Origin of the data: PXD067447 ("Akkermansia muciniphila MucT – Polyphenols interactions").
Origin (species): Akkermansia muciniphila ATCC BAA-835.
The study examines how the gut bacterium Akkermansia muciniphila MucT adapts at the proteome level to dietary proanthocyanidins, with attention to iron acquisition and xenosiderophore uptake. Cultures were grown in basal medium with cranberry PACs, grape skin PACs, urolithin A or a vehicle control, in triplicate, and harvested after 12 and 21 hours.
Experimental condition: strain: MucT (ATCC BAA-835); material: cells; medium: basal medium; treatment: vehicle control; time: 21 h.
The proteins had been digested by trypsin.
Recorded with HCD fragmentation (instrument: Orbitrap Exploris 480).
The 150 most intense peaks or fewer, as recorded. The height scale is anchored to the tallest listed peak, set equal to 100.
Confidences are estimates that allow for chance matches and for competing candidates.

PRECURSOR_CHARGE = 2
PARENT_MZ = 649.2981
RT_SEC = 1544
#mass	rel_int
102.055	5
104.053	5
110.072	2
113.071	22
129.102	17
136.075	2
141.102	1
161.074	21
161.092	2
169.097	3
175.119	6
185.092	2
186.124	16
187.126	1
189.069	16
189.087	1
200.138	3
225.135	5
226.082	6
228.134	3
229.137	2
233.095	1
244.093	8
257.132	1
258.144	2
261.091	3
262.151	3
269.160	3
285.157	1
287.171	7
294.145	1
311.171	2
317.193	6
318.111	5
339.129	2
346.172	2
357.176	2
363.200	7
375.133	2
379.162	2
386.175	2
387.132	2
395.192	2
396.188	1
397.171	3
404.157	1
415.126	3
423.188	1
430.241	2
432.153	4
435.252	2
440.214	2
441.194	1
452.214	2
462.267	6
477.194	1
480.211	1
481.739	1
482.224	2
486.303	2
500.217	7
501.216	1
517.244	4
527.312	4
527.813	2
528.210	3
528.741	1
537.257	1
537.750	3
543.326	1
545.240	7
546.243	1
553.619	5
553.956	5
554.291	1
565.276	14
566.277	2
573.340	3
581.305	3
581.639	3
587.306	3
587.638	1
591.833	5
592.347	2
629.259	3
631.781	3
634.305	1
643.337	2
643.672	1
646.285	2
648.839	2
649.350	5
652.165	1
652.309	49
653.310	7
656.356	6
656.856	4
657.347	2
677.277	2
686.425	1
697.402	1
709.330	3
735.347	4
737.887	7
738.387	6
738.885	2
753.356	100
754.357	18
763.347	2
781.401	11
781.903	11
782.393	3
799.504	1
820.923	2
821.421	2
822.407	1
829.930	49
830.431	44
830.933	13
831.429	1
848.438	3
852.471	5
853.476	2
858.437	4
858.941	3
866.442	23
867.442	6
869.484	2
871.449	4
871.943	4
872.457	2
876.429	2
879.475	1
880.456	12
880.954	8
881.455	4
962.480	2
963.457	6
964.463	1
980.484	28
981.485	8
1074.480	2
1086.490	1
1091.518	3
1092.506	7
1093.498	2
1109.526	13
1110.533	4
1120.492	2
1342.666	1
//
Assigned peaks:
175.119  y1
262.151  y2
363.200  y3
462.267  y4
565.276  y5
652.309  y6
753.356  y7
866.442  y8
980.484  y9
1109.526  y10
189.069  b2
318.111  b3
432.153  b4
545.240  b5
646.285  b6
346.172  y3-NH3
735.347  y7-H2O
848.438  y8-H2O
962.480  y9-H2O
963.457  y9-NH3
481.739  y9-H2O 2+
1091.518  y10-H2O
1092.506  y10-NH3
415.126  b4-NH3
528.210  b5-NH3
629.259  b6-NH3
161.074  a2
404.157  a4
517.244  a5
161.092  internal-TS-CO
189.087  internal-TS
200.138  internal-NL-CO
226.082  internal-EN-H2O
228.134  internal-NL
233.095  internal-ME-CO
244.093  internal-EN
261.091  internal-ME
357.176  internal-ENL
375.133  internal-MEN
102.055  E immonium
104.053  M immonium
546.243  b5 isotope
566.277  y5 isotope
653.310  y6 isotope
754.357  y7 isotope
867.442  y8 isotope
964.463  y9-NH3 isotope
981.485  y9 isotope
1110.533  y10 isotope
Rank 1: GMENLTSCVTSR, probability 99%
Molecular formula: C50H88N16O20S2
Monoisotopic mass: 1296.5802 Da
Mass error: +1.1 ppm
Explained intensity: 50%
Cleavages seen: 10 of 11
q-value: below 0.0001
Source protein: Tetratricopeptide TPR_2 repeat protein (Amuc_0544, B2UP12)
Location: 178-189
Taxon: Akkermansia muciniphila